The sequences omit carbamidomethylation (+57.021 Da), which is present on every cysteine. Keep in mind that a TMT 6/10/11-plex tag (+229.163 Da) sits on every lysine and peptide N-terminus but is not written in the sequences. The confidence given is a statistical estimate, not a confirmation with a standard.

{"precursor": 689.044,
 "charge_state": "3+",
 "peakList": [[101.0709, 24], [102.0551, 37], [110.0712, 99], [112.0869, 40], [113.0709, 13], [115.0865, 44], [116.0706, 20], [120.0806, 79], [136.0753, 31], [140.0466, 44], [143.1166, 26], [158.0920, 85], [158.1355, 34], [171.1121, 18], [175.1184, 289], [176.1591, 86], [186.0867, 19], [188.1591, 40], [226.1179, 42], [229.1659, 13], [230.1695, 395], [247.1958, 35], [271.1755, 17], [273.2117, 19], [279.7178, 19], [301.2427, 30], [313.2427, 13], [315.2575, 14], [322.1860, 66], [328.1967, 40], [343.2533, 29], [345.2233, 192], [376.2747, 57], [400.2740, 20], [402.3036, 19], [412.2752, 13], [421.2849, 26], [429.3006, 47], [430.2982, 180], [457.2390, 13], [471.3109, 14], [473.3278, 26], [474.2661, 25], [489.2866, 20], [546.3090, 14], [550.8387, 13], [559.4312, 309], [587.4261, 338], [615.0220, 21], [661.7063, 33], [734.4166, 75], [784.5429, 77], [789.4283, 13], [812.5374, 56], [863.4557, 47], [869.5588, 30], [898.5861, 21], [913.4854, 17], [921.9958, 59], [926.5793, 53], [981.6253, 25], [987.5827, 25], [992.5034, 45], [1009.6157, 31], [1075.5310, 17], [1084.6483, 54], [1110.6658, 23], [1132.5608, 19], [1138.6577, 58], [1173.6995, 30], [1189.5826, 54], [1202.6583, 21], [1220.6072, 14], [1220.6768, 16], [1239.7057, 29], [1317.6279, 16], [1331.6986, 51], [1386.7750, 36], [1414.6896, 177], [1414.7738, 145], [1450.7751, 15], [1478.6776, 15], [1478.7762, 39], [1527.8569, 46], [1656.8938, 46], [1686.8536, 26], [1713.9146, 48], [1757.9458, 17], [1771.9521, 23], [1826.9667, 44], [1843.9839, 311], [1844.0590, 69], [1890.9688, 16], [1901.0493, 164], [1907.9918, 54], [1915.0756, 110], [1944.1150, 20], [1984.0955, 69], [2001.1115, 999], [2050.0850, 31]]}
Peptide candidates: {"KPQGGM[+15.9949]EEFIEGLR": 0.99}
Modifications: oxidation on M6
Molecular formula: C85[13C]8H151N21[15N]2O27S
Theoretical neutral mass: 2064.1080 Da
Cleavages seen: 11 of 13
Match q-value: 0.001
Source protein: EF-hand domain-containing protein (NEMVEDRAFT_v1g160631, A7RMQ1)
Residues: 75-88
Order not fixed by the main ion series: P2-Q3, G12-L13
Peak labels:
intact tag: 230.1695
b1: 587.4261
a1: 559.4312
y1: 175.1184
y3: 345.2233
y13-CH4SO: 1414.6896
b9-CH4SO: 1414.7738
y1-NH3: 158.0920
immonium F: 120.0806
a3: 784.5429
y6: 734.4166
b7-CH4SO: 1138.6577
b3: 812.5374
y11-CH4SO: 1189.5826
b5: 926.5793
b8: 1331.6986
b12-CH4SO: 1713.9146
y7: 863.4557
b10-CH4SO: 1527.8569
b11-CH4SO: 1656.8938
y8: 992.5034
immonium R-NH3: 112.0869
y3-NH3: 328.1967
b9: 1478.7762
immonium E: 102.0551
b6-CH4SO: 1009.6157
b4: 869.5588
y4: 474.2661
immonium Q: 101.0709
b7: 1202.6583
a5: 898.5861
y10-CH4SO: 1132.5608
y9-CH4SO: 1075.5310
y2-NH3: 271.1755
a9: 1450.7751
y13: 1478.6776
y4-NH3: 457.2390

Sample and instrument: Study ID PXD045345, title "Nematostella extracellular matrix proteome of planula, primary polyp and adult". Material from Nematostella vectensis was analysed. Conditions of this sample: material: decellularized mesoglea (extracellular matrix). Proteins were digested with trypsin. The instrument was Q Exactive.